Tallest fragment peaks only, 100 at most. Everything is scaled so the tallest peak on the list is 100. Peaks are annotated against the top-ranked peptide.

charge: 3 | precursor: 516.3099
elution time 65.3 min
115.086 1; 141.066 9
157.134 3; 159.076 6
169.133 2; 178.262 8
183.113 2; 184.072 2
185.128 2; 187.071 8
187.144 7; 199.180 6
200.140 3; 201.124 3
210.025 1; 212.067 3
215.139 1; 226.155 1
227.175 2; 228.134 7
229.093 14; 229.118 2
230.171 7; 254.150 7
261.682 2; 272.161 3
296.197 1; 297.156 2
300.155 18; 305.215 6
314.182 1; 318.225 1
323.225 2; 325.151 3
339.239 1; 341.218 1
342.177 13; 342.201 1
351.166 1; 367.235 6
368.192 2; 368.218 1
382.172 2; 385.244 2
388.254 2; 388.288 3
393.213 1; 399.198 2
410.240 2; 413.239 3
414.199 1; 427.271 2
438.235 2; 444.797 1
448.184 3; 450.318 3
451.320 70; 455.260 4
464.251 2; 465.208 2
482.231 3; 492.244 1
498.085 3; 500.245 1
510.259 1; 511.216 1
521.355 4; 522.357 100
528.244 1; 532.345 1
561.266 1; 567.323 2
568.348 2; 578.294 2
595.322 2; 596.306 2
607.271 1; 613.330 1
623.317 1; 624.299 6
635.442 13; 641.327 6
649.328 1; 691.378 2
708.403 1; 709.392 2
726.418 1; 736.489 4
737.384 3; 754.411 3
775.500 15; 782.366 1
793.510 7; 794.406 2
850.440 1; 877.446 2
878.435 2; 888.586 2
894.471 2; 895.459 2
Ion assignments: 522.357 [y2+] | 451.320 [y1+] | 300.155 [b3+] | 775.500 [y5-H2O+] | 229.093 [internal NN] | 635.442 [y3+] | 342.177 [internal INN] | 187.071 [b2+] | 793.510 [y5+] | 228.134 [internal IN] | 187.144 [internal TI-CO] | 159.076 [a2+] | 641.327 [b6+] | 624.299 [b6-NH3+] | 199.180 [internal LI-CO] | 305.215 [cleaved tag] | 736.489 [y4+] | 455.260 [internal LINN] | 157.134 [internal IA-CO] | 413.239 [b4+] | 200.140 [internal IN-CO] | 754.411 [b7+] | 272.161 [a3+] | 737.384 [b7-NH3+] | 201.124 [internal DL-CO] | 794.406 [b8-NH3+] | 385.244 [a4+] | 227.175 [internal LI] | 888.586 [y6-H2O+] | 229.118 [internal DL] | 261.682 [y2++] | 895.459 [b9-NH3+] | 894.471 [b9-H2O+] | 185.128 [internal IA] | 388.254 [y5-H2O++] | 399.198 [internal NNLG] | 341.218 [internal LIN] | 613.330 [a6+] | 215.139 [internal TI] | 318.225 [y3++] | 444.797 [y6-H2O++] | 726.418 [a7+] | 342.201 [internal DLI] | 623.317 [b6-H2O+] | 510.259 [b5-NH3+]
Potential peptides:
* ADLINNLGTIAK[TMTpro]: 0.99
Molecular formula: C62[13C]7H120N16[15N]2O21 | Error: +1.8 ppm | Neutral mass: 1545.908 Da | Stretches of unproven order: A1-D2

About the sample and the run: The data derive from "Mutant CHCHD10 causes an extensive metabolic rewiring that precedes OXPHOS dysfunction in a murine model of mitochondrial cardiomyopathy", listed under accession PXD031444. Origin (species): Mus musculus. Experimental condition: material: heart. Enzyme used for proteolysis: trypsin. The peptide ions were fragmented by HCD; the mass spectrometer was Orbitrap Fusion Lumos.